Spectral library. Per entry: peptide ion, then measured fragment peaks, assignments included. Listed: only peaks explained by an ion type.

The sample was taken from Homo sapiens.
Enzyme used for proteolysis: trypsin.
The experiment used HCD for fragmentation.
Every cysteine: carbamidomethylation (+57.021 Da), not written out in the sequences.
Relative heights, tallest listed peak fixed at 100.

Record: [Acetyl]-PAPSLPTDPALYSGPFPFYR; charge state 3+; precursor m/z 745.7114
112.076 15 "a1"
120.081 26 "Imm-F"
136.076 60 "Imm-Y"
140.071 50 "b1"
155.082 12 "internal GP"
167.082 16 "internal PS-H2O"
169.098 10 "internal AP"
175.120 16 "y1"
183.113 11 "a2"
185.093 18 "internal PS"
211.108 31 "b2"
213.087 4 "internal DP"
217.134 9 "internal PF-CO"
245.129 8 "internal PF"
280.166 29 "a3"
282.182 11 "internal PAL"
296.124 7 "internal PTD-H2O"
298.177 5 "internal PSL"
308.160 4 "b3"
314.136 25 "internal PTD"
377.182 30 "b4-H2O"
413.718 4 "y6^2"
482.224 24 "internal PTDPA"
485.254 4 "y3"
490.269 15 "b5-H2O"
565.280 5 "y4-NH3"
582.306 55 "y4"
595.309 20 "internal PTDPAL"
611.307 38 "internal PSLPTD"
826.426 82 "y6"
864.431 16 "y15^2"
883.447 80 "y7"
970.480 100 "y8"
1133.544 59 "y9"
1246.625 15 "y10"
1414.729 22 "y12"
1415.724 22 "y12 M+1"
1727.839 8 "y15"
Reliability: confident, 99%